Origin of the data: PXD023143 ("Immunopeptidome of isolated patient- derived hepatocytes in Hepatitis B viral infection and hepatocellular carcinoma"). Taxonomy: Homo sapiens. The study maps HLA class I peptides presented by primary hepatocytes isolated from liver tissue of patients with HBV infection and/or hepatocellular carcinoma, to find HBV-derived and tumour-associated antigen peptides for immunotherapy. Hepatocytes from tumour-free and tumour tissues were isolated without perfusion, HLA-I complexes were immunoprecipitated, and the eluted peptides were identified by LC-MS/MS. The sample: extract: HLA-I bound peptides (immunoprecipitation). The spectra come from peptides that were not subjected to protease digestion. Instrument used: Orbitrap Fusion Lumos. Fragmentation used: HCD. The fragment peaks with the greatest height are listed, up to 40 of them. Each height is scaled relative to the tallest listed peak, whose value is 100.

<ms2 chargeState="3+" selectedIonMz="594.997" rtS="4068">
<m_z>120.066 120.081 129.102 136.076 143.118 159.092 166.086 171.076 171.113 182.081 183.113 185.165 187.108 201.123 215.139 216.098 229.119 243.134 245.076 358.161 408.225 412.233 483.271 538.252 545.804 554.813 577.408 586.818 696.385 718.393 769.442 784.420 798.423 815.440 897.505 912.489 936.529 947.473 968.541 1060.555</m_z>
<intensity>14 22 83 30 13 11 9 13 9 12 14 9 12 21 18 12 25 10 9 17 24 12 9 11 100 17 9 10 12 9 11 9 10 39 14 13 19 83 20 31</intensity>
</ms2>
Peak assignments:
120.066 → y1+
718.393 → y6+
815.440 → y7+
408.225 → y7++
229.119 → b2+
358.161 → b3+
769.442 → b7+
897.505 → b8+
968.541 → b9+
216.098 → y2-H2O+
201.123 → a2+
412.233 → internal PWK
483.271 → internal APWK
696.385 → internal PWKAVN
159.092 → imm. W
Interpretation: LDELKVAQAPWKAVNT
Certainty: fairly confident
Alternatives: none
Mods: none
Chemical formula: C81H131N21O24
Monoisotopic mass: 1781.9676 Da
Explained intensity: 30%
Cleavages seen: 7 of 15
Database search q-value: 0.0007
Protein: Carbamoyl-phosphate synthase [ammonia], mitochondrial (CPS1, P31327)
Location: 1096-1111
Neutral mass: 1781.969 Da